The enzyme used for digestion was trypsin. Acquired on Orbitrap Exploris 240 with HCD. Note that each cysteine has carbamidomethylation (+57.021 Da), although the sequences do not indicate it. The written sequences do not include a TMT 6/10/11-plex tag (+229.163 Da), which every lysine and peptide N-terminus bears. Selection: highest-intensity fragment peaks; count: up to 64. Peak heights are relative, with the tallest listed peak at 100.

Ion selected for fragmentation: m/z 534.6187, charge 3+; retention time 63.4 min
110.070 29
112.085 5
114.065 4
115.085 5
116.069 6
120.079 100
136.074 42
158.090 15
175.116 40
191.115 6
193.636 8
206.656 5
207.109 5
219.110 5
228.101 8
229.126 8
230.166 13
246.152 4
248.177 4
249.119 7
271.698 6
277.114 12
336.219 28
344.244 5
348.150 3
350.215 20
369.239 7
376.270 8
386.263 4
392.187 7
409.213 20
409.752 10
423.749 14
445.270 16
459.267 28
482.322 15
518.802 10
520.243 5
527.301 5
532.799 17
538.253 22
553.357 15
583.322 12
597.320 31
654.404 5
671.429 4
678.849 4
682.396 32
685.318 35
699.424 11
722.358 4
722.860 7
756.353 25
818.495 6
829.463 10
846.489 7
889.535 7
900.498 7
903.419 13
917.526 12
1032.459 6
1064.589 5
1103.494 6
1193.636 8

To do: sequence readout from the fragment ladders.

The neutral mass of the precursor (m/z 534.6187, 3+) is 1600.834 Da.

Beginning at water plus a proton (19.018), read the y ions from the C-terminus:
y1 175.116: +156.098 = R
y2 246.152: +71.036 = A
y3 409.213: +163.061 = Y
y4 538.253: +129.040 = E
y5 685.318: +147.065 = F
y6 756.353: +71.035 = A
y7 903.419: +147.066 = F
y8 1032.459: +129.040 = E
y9 1103.494: +71.035 = A
Difference between MH+ and the last y ion: 498.35 = a gap (could be L/I + R, after taking off the terminal +229.16, in either order)

b ions: N-terminus first, starting mass one proton (1.007):
b1 386.263: +385.256 = R with the terminal +229.16
b 699.424: +313.161 = a gap, not read here
b 846.489: +147.065 = F
b 917.526: +71.037 = A
b 1064.589: +147.063 = F
b 1193.636: +129.047 = E
What remains between the final b ion and the whole peptide (MH+, less water)? 390.19 = a gap, not read here

The complement of y 1103.494 lies 113.09 from b 386.263: L/I

Matched peptide: RIAEFAFEYAR. Calculated mass: 1600.856 Da. The masses do not tell L from I, so that choice is not read from the ladders.

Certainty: 99%
Annotated peaks:
175.12: y1
246.15: y2
409.21: y3
538.25: y4
685.32: y5
756.35: y6
903.42: y7
1032.46: y8
1103.49: y9
386.26: b1
193.64: b1^2
699.42: b4
350.22: b4^2
846.49: b5
423.75: b5^2
917.53: b6
459.27: b6^2
1064.59: b7
532.80: b7^2
1193.64: b8
597.32: b8^2
678.85: b9^2
158.09: y1-NH3
229.13: y2-NH3
392.19: y3-NH3
520.24: y4-H2O
482.32: b2-NH3
553.36: b3-NH3
682.40: b4-NH3
829.46: b5-NH3
900.50: b6-NH3
671.43: a4
818.50: a5
889.54: a6
191.12: internal-FA-CO
219.11: internal-FA
249.12: internal-EF-CO
277.11: internal-EF
348.15: internal-AEF
112.09: imm(R-NH3)
120.08: imm(F)
136.07: imm(Y)
230.17: intact tag